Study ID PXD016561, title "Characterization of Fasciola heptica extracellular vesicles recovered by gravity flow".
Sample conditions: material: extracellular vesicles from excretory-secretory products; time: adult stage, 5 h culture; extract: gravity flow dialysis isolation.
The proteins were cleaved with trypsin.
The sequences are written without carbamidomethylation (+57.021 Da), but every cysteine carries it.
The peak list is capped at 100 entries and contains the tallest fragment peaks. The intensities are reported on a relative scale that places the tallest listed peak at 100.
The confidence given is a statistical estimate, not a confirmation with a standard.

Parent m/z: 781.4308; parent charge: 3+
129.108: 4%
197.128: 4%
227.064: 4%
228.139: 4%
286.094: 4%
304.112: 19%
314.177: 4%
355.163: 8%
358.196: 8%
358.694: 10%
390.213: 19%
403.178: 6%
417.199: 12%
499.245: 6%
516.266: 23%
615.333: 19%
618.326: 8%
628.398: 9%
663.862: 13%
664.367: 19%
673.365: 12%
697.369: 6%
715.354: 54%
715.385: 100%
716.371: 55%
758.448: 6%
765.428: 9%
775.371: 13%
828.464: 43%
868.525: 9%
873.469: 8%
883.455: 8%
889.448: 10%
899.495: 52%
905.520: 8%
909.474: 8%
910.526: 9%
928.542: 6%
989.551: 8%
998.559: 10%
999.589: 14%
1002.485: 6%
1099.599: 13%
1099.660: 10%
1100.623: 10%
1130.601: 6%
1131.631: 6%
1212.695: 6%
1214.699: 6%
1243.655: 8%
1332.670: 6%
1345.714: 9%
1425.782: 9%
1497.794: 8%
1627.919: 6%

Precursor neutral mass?
With 1.00728 as the proton mass, (m/z − 1.00728) × 3 = 2341.271 Da.

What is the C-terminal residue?
That is arginine (R).

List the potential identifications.
1. TSDIVMQLNKITVALPLDQSR | confident, 99%

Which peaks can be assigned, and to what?
304.11 -> b3+, 358.20 -> y6++, 390.21 -> y3+, 417.20 -> b4+, 516.27 -> b5+, 618.33 -> y5+, 663.86 -> b12-H2O++, 664.37 -> b12-H2O++ M+1, 697.37 -> y6-H2O+, 715.39 -> y6+, 775.37 -> b7+, 828.46 -> y7+, 899.50 -> y8+, 910.53 -> b17-H2O++, 998.56 -> y9+, 1002.49 -> b9+, 1099.60 -> y10+, 1130.60 -> b10+, 1212.70 -> y11+, 1243.66 -> b11+, 1425.78 -> b13-H2O+, 1497.79 -> b14-NH3+, 1627.92 -> b15+

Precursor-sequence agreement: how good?
Calculation gives m/z 781.4298, hence an error of +1.3 ppm.

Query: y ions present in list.
y3, y5, y6, y7, y8, y9, y10 and y11.